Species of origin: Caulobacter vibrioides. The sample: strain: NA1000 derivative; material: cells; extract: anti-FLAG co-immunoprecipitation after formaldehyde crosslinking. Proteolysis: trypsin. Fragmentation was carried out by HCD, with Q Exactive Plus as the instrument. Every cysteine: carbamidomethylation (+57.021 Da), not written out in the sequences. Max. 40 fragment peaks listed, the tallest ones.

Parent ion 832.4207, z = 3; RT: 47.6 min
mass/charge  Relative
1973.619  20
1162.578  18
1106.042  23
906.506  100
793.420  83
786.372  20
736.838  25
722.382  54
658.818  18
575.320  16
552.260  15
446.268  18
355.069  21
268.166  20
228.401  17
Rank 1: ATLTDGKYHDVDSSVLAFEIASR (prob. 90%)
Molecular formula: C109H171N29O38
Protein: Elongation factor G (fusA, B8H414)
Location: 565-587
Protein's organism: Caulobacter vibrioides
Precursor neutral mass: 2494.240 Da
Stretches of unproven order: A1-D12, S13-V15, I20-R23
Peaks accounted for: 268.166 b3-H2O | 446.268 y4 | 575.320 y5 | 658.818 b12^2+ | 722.382 y6 | 736.838 b14-H2O^2+ | 786.372 b15-H2O^2+ | 793.420 y7 | 906.506 y8